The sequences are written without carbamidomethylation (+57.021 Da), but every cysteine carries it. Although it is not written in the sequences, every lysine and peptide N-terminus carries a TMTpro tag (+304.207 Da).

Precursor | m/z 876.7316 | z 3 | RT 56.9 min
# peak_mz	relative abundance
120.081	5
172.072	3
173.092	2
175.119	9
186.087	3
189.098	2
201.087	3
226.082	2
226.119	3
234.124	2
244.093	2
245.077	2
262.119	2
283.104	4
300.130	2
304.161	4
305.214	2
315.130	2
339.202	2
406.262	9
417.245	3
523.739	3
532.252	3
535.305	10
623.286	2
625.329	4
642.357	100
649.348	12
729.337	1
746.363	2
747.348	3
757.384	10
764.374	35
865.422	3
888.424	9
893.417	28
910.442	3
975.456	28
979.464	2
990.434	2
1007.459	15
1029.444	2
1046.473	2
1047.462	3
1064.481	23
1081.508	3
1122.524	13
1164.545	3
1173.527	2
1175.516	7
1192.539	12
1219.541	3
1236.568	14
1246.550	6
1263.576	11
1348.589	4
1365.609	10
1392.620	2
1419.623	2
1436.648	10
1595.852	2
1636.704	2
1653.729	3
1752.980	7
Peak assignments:
175.119	y1 +R
304.161	y2 +E
417.245	y3 +L
642.357	y5 +PQ
757.384	y6 +D
888.424	y7 +M
975.456	y8 +S
1122.524	y9 +F
1236.568	y10 +N
1365.609	y11 +E
1436.648	y12 +A
406.262	b1 +T
535.305	b2 +E
649.348	b3 +N
764.374	b4 +D
893.417	b5 +E
1007.459	b6 +N
1064.481	b7 +G
1192.539	b8 +Q
1263.576	b9 +A
1392.620	b10 +E
1653.729	b12 +NF
625.329	y5-NH3
1219.541	y10-NH3
1348.589	y11-NH3
1419.623	y12-NH3
746.363	b4-H2O
747.348	b4-NH3
1046.473	b7-H2O
1175.516	b8-NH3
1246.550	b9-NH3
1636.704	b12-NH3
865.422	a5
979.464	a6
1164.545	a8
172.072	int(NG)
173.092	int(AE-CO)
186.087	int(GQ)
201.087	int(AE)
226.082	int(EN-H2O)
226.119	int(PQ)
234.124	int(NF-CO)
244.093	int(EN)
245.077	int(DE)
262.119	int(NF)
300.130	int(NGQ)
315.130	int(AEN)
339.202	int(PQL)
120.081	immonium F
305.214	tag ion
Candidates:
1) TENDENGQAENFSMDPQLER (prob. 99%)
Chemical formula: C101[13C]7H167N29[15N]2O43S
Calculated monoisotopic mass: 2627.1730 Da
Mass error: -0.0 ppm
Explained intensity: 92%
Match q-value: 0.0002
Protein: Dynamin-3 (Dnm3, Q08877)
Position in protein: 638-657
Species: Rattus norvegicus

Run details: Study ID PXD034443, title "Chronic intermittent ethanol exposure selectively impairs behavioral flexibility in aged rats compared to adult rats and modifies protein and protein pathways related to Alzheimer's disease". The biological material was derived from Rattus norvegicus. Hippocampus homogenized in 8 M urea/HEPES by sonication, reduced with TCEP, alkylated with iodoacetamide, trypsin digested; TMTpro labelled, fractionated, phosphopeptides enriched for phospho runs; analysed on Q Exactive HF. Proteolysis: trypsin. Instrument for these spectra: Q Exactive HF.